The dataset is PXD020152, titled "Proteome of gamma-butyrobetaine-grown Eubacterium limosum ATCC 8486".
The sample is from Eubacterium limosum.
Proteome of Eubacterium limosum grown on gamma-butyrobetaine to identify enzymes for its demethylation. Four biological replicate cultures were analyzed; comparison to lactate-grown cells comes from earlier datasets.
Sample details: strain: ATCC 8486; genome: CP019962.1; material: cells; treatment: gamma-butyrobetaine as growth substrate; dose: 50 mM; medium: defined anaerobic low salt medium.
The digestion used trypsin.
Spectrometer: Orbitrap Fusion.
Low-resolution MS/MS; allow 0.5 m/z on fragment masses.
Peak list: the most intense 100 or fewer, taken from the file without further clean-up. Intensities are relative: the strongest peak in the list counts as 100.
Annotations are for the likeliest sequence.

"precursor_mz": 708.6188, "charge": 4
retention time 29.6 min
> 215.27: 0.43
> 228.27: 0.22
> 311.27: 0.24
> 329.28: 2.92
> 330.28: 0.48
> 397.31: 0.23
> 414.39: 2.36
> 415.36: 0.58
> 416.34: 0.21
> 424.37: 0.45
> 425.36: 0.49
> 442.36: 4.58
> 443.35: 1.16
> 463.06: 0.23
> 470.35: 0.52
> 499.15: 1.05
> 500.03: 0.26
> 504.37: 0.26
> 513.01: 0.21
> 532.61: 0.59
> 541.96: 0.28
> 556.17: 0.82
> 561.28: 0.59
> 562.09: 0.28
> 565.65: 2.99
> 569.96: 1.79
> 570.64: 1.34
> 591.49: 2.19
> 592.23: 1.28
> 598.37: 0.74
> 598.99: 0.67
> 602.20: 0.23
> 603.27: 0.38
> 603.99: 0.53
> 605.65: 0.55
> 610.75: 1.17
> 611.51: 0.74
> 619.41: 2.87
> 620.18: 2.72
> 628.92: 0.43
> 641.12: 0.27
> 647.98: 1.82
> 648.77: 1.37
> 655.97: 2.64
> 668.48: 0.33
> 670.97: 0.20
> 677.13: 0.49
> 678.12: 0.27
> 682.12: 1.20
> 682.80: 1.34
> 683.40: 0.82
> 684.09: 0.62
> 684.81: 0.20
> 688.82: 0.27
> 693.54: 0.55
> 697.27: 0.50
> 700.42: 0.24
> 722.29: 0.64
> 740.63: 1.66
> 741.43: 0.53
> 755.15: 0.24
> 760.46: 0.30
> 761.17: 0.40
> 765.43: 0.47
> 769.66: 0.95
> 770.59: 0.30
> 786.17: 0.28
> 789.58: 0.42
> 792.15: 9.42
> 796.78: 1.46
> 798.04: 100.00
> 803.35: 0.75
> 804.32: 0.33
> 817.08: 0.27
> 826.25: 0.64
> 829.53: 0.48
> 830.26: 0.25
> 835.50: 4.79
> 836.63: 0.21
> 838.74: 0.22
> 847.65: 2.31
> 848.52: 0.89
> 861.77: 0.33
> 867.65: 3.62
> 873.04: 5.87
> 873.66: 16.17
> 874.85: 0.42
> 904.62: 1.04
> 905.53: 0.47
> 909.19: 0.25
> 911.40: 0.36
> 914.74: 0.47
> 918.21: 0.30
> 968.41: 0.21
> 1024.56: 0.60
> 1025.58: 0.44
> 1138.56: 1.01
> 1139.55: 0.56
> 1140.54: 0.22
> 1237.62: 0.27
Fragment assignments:
y12++	591.49
y17++	798.04
y18++ +V	847.65
y18+++	565.65
b3+ +TLN	329.28
b4+ +I	442.36
b11++	619.41
a4+	414.39
b4+ 13C	443.35
Proposed sequence: TLNIPEDKLNVN(deam)GGAIALGHPVGASGC(cam)R
Match probability: 80%
Also possible: -
Observed mass: 2830.446 Da